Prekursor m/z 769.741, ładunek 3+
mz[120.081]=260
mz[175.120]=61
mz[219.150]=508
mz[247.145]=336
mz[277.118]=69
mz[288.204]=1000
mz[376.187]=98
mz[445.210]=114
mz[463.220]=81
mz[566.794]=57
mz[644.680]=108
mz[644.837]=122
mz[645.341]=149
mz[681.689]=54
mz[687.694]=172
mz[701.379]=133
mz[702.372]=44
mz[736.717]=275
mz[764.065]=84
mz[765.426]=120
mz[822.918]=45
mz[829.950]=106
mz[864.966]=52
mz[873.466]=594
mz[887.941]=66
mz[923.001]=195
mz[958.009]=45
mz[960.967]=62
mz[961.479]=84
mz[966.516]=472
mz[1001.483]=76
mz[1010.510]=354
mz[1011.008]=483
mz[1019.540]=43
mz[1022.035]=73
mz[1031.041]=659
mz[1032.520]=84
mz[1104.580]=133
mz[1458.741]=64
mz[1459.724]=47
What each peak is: y1 = 175.12; y2 = 288.20; y10++ = 566.79; y12++ = 644.84; y13++ = 701.38; y14++ = 765.43; y15++ = 829.95; y16++ = 873.47; y17++ = 923.00; y18++ = 966.52; y18+++ = 644.68; y19++ = 1031.04; y19+++ = 687.69; y20++ = 1104.58; y20+++ = 736.72; b2 = 247.15; b3 = 376.19; b4 = 463.22; b9 = 1019.54; b19++ = 1010.51; y18-NH3++ = 958.01; y19-H2O++ = 1022.04; b4-H2O = 445.21; a2 = 219.15; parent-NH3+++ = 764.07; int(FE) = 277.12; immonium F = 120.08; y12++ isotope = 645.34; b19++ isotope = 1011.01
Putative peptide: VFESVSEKLGVGRNETTADLR
Reliability: 99%
Runners-up: none
Modifications: none
Chemical formula: C98H163N29O35
Bonds covered: 12 of 20
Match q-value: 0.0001

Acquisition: Organism(s): Desulfofundulus sp. TPOSR. Cell pellets sonicated in Tris-HCl, reduced (DTT), denatured (urea), alkylated (acrylamide), protein aggregation capture on magnetic beads, trypsin digestion, C8 cleanup; nanoLC C18 50 min gradient, Orbitrap Exploris 480 MS/MS, label-free quantification. Conditions of this sample: strain: TPOSR (DSM 110707); genome: GCF_011393055.1; material: cells; treatment: lactate (20 mM) as electron donor; time: mid-exponential phase. Peptides were produced with trypsin as the protease. The peptide ions were fragmented by HCD; the mass spectrometer was Orbitrap Exploris 480.